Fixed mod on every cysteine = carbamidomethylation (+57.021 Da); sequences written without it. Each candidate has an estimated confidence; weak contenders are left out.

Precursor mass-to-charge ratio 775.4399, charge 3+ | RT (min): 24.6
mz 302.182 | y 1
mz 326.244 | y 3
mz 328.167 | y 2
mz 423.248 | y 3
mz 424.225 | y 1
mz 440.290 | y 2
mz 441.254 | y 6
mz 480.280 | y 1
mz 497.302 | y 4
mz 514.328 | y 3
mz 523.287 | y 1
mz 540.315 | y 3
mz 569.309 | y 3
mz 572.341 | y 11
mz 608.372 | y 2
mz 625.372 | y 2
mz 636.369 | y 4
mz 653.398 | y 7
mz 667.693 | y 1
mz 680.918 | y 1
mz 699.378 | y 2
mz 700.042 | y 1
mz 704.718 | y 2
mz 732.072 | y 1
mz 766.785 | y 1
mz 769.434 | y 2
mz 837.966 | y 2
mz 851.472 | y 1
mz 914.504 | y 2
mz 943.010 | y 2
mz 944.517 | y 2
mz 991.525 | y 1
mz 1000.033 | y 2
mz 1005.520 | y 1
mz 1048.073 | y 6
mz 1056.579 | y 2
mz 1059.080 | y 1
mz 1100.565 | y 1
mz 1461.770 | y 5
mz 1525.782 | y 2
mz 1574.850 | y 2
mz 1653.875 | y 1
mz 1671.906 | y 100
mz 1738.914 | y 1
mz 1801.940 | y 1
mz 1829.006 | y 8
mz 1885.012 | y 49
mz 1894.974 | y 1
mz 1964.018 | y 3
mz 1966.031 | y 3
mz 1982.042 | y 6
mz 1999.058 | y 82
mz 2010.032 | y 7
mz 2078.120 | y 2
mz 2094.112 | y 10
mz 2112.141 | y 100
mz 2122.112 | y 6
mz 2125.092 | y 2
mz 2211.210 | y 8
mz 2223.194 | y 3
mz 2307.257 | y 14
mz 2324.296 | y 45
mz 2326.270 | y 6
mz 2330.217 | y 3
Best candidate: LVINGK[+27.9949]PITIFQERDPTNIK (confidence 0.90)
Modified residues: formylation on K6; Calculated mass: 2323.2900 Da; Bonds covered: 10 of 19; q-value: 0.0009; Observed mass: 2323.298 Da
Fragment assignments: b3 at 326.24, b4 at 440.29, b5-NH3 at 480.28, b5 at 497.30, y5 at 572.34, b6-NH3 at 636.37, b6 at 653.40, y18^3+ at 704.72, prec-H2O^3+ at 769.43, y15^2+ at 914.50, y16^2+ at 943.01, y17-NH3^2+ at 991.53, y17^2+ at 1000.03, y18^2+ at 1056.58, y9 at 1100.57, y12 at 1461.77, y13 at 1574.85, y14 at 1671.91, y16 at 1885.01, y17-NH3 at 1982.04, y17 at 1999.06, y18-H2O at 2094.11, y18 at 2112.14, y19 at 2211.21, prec at 2324.30

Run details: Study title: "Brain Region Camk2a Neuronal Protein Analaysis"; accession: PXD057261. Source species: Mus musculus. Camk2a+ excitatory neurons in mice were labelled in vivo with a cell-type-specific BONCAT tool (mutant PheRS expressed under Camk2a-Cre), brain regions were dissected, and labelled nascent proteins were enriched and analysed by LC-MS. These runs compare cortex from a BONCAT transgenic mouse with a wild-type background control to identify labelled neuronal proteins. Brain tissue sonicated in urea/SDS lysis buffer, lipid and nucleic acid removal, pre-clearing, enrichment of azide-labelled proteins on DBCO agarose beads, digestion, desalting; nanoElute C18 25 cm, 32 min gradient, timsTOF Pro DDA-PASEF. Experimental condition: extract: BONCAT-labelled protein enrichment (DBCO beads). Proteins were cut into peptides with trypsin. The instrument in this experiment was timsTOF Pro.